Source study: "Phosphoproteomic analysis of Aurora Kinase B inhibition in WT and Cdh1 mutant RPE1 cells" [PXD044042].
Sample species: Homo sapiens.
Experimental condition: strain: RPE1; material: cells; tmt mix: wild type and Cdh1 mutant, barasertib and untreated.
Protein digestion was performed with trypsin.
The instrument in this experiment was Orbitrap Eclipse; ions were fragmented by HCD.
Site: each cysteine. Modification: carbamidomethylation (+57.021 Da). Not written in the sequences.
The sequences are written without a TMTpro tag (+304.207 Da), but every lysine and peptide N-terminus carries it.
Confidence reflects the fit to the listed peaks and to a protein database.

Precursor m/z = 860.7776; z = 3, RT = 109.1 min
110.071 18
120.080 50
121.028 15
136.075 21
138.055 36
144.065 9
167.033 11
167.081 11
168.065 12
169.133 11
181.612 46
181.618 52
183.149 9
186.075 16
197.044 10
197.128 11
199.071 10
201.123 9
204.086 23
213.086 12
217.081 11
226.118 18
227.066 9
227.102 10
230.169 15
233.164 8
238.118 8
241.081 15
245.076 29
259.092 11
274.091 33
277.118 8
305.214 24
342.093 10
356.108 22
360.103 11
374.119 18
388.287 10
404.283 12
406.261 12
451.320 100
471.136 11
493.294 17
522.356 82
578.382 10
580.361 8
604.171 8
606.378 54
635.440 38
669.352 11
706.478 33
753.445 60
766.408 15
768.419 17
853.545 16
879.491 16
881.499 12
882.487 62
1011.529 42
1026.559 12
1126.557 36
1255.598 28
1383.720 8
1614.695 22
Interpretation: TSLFEEDEEDDLFAIAK (almost certain)
Modified residues: only the fixed ones; Formula: C103[13C]14H180N20[15N]4O40; Share of listed intensity explained: 60%; Neutral mass: 2579.311 Da; Order not shown by the fragments: E9-D11
Marked peaks: 120.080 [imm(F)], 201.123 [internal-SL], 217.081 [internal-ED-CO], 227.066 [internal-ED-H2O], 241.081 [internal-EE-H2O], 245.076 [internal-ED], 259.092 [internal-EE], 277.118 [internal-FE], 305.214 [cleaved tag], 342.093 [internal-EDD-H2O], 356.108 [internal-EED-H2O], 360.103 [internal-EDD], 374.119 [internal-EED], 406.261 [b1], 451.320 [y1], 493.294 [b2], 522.356 [y2], 578.382 [a3], 606.378 [b3], 635.440 [y3], 706.478 [y4], 753.445 [b4], 853.545 [y5], 882.487 [b5], 1011.529 [b6], 1126.557 [b7], 1255.598 [b8], 1614.695 [b11]